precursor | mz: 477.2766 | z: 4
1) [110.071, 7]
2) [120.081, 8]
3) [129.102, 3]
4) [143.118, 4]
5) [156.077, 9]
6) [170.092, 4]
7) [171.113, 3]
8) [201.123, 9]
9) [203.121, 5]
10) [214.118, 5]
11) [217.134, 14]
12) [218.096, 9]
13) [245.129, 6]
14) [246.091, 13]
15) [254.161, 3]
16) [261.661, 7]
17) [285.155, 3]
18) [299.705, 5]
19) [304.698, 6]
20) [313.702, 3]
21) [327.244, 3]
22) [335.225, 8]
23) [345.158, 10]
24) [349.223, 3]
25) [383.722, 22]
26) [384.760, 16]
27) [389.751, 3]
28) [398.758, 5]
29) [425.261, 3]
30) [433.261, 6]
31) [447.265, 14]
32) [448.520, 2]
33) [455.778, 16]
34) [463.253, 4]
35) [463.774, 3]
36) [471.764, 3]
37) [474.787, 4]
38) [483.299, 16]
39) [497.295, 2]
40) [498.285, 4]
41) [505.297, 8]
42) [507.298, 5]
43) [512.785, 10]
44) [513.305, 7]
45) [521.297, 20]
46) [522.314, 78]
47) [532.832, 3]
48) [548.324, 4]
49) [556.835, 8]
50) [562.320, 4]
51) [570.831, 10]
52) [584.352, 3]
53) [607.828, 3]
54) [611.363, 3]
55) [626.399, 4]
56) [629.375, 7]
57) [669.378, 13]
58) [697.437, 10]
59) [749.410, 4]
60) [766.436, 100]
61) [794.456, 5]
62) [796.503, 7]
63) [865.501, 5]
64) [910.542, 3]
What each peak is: 156.077 y1 | 425.261 y3 | 522.314 y4 | 261.661 y4²⁺ | 669.378 y5 | 766.436 y6 | 383.722 y6²⁺ | 865.501 y7 | 433.261 y7²⁺ | 448.520 y15⁴⁺ | 626.399 b5 | 313.702 b5²⁺ | 697.437 b6 | 349.223 b6²⁺ | 796.503 b7 | 398.758 b7²⁺ | 910.542 b8 | 455.778 b8²⁺ | 521.297 b9²⁺ | 570.831 b10²⁺ | 584.352 b15³⁺ | 749.410 y6-NH3 | 304.698 b5-H2O²⁺ | 389.751 b7-H2O²⁺ | 447.265 b8-NH3²⁺ | 512.785 b9-NH3²⁺ | 562.320 b10-NH3²⁺ | 201.123 a2 | 143.118 AV-CO internal | 171.113 AV internal | 214.118 VN internal | 217.134 PF-CO internal | 218.096 NM-CO internal | 245.129 PF internal | 246.091 NM internal | 254.161 PR internal | 285.155 AVN internal | 345.158 VNM internal | 498.285 PFPR internal | 611.363 PFPRL internal | 110.071 H immonium | 120.081 F immonium
Shortlist:
  DLRKLAVNMVPFPRLH, 0.99
Mods: none
Calculated monoisotopic mass: 1905.0771 Da
Mass error: +0.1 ppm
Share of listed intensity explained: 79%
Bonds covered: 11 of 15
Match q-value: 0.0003

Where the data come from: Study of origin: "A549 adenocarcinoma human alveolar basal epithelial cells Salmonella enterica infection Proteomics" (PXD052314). Species in the dataset: Escherichia coli and Homo sapiens. Sample details: strain: A549; material: cells. Keep in mind that nobody digested this sample with a protease before measuring it. Mass spectrometer: Orbitrap Exploris 480. Fragmentation method: HCD.